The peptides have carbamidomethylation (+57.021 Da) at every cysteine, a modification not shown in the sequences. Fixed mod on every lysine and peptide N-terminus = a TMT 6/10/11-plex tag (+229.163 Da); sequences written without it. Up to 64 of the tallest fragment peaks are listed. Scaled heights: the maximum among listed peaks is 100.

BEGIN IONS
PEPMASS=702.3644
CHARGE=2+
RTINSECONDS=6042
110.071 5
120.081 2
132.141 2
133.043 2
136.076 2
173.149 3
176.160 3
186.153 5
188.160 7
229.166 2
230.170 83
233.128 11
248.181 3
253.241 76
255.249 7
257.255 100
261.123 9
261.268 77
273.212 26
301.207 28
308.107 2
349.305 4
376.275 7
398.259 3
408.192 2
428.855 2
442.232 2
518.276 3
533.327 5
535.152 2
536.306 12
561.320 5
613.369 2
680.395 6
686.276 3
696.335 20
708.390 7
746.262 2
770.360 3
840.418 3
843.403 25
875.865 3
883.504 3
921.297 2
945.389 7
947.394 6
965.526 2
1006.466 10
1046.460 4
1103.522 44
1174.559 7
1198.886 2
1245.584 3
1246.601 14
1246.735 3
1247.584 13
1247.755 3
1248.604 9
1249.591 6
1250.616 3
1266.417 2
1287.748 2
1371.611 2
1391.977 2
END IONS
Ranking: {"APYFCCK": "firm"}
Formula: C58[13C]8H100N12[15N]2O15S2 | Calculated mass: 1402.7143 Da | Mass error: -0.0 ppm | Backbone bonds with an ion: 6 of 6 | Protein: Tetraspanin (MGAL_10B002693, A0A8B6F9W7) | Protein positions: 197-203
Marked peaks:
whole tag	230.170
y(6)	1103.522
b(1)	301.207
a(1)	273.212
y(4)	843.403
y(3)	696.335
y(2)	536.306
y(5)	1006.466
y(1)	376.275
b(4)	708.390
a(4)	680.395
b(3)	561.320
a(3)	533.327
b(2)	398.259
immonium C(cam)	133.043
immonium F	120.081
immonium Y	136.076
int. PYF	408.192

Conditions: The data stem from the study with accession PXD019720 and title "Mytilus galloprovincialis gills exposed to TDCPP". The sample derives from Mytilus galloprovincialis. Proteolysis: trypsin. Acquisition instrument: LTQ Orbitrap Elite.